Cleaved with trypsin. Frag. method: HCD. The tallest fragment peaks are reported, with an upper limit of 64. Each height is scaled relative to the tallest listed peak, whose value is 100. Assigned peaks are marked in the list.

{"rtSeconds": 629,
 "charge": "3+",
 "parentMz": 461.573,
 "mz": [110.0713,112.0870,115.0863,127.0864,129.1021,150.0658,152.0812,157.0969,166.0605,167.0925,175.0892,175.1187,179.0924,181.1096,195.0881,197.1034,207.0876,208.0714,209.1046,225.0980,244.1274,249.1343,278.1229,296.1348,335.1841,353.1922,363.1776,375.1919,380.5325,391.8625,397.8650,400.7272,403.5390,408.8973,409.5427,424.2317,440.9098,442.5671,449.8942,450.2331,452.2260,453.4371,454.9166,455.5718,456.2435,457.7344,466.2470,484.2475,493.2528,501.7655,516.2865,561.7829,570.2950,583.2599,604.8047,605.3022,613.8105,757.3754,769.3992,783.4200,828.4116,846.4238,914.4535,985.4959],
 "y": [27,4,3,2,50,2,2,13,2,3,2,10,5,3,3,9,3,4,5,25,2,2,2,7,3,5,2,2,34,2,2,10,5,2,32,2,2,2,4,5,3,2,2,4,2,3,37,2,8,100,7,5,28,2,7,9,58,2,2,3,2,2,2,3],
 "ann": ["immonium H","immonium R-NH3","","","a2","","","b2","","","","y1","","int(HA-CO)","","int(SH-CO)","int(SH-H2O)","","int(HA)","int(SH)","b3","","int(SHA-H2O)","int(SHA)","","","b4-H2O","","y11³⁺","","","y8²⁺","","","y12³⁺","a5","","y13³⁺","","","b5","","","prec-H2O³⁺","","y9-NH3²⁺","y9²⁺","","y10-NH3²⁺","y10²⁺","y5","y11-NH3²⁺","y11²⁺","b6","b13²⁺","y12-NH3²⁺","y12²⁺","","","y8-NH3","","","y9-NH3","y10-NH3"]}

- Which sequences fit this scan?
  GVSHAMGGR[Methyl]GGINR (confidence 99%)